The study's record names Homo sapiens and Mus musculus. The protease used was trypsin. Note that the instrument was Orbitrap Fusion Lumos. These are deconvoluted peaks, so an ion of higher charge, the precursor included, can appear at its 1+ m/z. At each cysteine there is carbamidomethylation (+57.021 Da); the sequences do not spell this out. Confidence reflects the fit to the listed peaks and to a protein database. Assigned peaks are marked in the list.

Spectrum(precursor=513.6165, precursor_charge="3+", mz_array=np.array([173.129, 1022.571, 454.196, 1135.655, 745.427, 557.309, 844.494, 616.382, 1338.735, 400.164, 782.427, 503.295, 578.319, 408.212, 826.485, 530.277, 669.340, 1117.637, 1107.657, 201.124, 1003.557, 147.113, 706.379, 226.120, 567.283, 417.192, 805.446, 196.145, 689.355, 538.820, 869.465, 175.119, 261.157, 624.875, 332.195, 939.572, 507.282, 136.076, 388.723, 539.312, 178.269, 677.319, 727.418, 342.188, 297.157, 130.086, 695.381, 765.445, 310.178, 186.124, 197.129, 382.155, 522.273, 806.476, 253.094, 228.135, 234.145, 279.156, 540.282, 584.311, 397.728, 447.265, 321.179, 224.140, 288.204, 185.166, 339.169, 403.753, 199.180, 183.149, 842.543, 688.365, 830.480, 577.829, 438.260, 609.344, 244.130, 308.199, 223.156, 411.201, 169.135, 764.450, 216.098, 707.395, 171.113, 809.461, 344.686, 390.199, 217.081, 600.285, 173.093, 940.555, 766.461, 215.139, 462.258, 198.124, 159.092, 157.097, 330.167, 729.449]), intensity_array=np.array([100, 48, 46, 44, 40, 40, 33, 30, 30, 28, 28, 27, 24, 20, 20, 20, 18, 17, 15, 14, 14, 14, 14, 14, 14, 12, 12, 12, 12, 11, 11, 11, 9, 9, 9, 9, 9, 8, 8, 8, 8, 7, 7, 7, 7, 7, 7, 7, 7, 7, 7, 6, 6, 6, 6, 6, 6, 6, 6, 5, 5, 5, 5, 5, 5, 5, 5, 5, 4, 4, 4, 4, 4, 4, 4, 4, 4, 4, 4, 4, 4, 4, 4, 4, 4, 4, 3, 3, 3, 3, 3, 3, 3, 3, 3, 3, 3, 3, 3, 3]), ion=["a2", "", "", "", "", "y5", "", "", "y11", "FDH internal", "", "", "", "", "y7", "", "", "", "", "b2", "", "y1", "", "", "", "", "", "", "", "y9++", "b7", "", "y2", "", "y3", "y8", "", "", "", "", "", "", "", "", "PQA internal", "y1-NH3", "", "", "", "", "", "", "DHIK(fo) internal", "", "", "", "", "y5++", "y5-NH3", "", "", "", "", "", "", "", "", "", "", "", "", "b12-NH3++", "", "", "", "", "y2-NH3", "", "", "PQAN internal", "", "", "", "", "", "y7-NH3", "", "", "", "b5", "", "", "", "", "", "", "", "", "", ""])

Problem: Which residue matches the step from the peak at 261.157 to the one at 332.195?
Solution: Gap: 71.038 | Match: alanine (A) | Residue mass: 71.037

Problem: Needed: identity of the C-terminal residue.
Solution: Lysine, i.e. K.

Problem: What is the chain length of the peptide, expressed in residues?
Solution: The peptide is 13 residues long.

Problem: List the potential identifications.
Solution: SIFDHIK(fo)LPQANK
Assignment confidence: fairly high
Alternatives: -

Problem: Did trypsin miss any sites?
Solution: The peptide contains none.